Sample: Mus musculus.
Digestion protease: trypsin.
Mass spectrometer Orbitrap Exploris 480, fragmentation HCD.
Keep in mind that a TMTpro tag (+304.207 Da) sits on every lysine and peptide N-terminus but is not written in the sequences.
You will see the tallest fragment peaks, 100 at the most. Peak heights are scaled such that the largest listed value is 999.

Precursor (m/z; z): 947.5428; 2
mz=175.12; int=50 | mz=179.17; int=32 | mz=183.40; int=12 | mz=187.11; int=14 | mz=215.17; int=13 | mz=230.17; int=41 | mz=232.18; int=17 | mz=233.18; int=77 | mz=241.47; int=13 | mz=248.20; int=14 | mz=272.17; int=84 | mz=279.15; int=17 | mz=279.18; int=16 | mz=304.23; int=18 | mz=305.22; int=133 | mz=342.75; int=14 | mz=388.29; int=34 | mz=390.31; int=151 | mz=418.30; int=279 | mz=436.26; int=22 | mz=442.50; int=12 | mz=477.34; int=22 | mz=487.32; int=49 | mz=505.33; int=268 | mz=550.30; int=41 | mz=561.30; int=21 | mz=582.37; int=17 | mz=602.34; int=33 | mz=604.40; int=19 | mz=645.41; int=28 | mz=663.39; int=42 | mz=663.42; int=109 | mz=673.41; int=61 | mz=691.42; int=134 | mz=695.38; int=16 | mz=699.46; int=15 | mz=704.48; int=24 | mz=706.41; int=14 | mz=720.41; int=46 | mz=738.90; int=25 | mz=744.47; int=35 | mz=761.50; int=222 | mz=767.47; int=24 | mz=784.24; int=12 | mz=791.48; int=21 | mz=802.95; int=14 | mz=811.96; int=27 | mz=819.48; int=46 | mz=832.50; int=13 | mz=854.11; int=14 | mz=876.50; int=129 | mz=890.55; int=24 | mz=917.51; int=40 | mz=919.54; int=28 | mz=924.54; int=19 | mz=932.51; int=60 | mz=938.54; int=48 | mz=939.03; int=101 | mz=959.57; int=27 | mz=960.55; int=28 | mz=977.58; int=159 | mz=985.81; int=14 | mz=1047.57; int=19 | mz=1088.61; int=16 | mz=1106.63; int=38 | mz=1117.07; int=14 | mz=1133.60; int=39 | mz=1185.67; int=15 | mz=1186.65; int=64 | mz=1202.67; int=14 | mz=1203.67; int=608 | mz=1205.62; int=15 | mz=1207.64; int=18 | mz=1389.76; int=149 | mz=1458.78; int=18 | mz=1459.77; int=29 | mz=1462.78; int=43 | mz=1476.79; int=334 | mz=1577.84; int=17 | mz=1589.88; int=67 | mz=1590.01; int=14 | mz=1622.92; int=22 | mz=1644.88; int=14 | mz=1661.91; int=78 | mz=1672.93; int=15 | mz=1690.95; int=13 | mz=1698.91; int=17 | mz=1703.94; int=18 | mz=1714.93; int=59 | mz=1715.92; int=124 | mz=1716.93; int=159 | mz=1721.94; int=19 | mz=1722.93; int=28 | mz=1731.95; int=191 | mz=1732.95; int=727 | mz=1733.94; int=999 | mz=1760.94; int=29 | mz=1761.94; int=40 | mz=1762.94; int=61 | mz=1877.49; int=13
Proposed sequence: LSWPESEGKPR, probability 0.99
Modifications: only the fixed ones
Calculated monoisotopic mass: 1893.0605 Da
Error: +5.5 ppm
Matched intensity: 49%
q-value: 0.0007
Taxon: Mus musculus
Measured neutral mass: 1893.071 Da
Fragment ions:
| m/z | ion |
|---|---|
| 1203.67 | y8 |
| 1476.79 | y10 |
| 418.30 | b1 |
| 505.33 | b2 |
| 761.50 | y4 |
| 977.58 | y6 |
| 390.31 | a1 |
| 1389.76 | y9 |
| 691.42 | b3 |
| 305.22 | cleaved tag |
| 663.42 | a3 |
| 939.03 | p-NH3 2+ |
| 272.17 | y2 |
| 1186.65 | y8-NH3 |
| 673.41 | b3-H2O |
| 932.51 | int. PESEGK |
| 175.12 | y1 |
| 487.32 | b2-H2O |
| 938.54 | p-H2O 2+ |
| 917.51 | b5 |
| 1133.60 | b7 |
| 1106.63 | y7 |
| 744.47 | y4-NH3 |
| 602.34 | y8 2+ |
| 1459.77 | y10-NH3 |
| 960.55 | y6-NH3 |
| 959.57 | y6-H2O |
| 811.96 | b9 2+ |
| 738.90 | y10 2+ |
| 890.55 | y5 |
| 704.48 | y3 |
| 477.34 | a2 |
| 1622.92 | b9 |
| 1458.78 | y10-H2O |
| 695.38 | y9 2+ |
| 1088.61 | y7-H2O |
| 1185.67 | y8-H2O |
| 706.41 | int. SEGK |
| 802.95 | b9-H2O 2+ |